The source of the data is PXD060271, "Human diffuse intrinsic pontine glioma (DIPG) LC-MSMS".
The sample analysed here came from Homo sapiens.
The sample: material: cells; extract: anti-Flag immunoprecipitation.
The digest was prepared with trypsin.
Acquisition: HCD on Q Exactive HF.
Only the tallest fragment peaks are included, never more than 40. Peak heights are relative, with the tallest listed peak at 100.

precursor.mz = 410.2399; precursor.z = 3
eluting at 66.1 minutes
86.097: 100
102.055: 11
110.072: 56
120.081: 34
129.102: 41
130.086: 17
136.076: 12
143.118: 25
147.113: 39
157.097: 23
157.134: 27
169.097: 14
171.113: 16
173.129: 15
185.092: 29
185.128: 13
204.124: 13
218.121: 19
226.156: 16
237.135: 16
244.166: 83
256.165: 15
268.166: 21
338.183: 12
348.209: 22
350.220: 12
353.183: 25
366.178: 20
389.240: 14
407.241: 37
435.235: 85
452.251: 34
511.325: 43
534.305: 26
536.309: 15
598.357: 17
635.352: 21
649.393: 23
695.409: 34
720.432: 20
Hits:
1) PSIHVPSPAVPK [secure, 99%]
Calculated mass: 1227.6976 Da | Precursor error: +0.3 ppm | Neutral mass: 1227.698 Da | Residues the ladder does not order: P1-S2, I3-H4, P8-V10
Interpreted peaks: {"y1": 147.113, "y2": 244.166, "y5": 511.325, "y5++": 256.165, "y6": 598.357, "y7": 695.409, "y7++": 348.209, "b2": 185.092, "b4": 435.235, "b4++": 218.121, "b5": 534.305, "y1-H2O": 129.102, "y1-NH3": 130.086, "y2-H2O": 226.156, "a2": 157.097, "a4": 407.241, "int(AV-CO)": 143.118, "int(PA)": 169.097, "int(AV)": 171.113, "int(HV)": 237.135, "int(PAV)": 268.166, "int(SIH)": 338.183, "int(IHV)": 350.220, "int(PSPA)": 353.183, "int(PSPAV)": 452.251, "immonium L/I": 86.097, "immonium H": 110.072}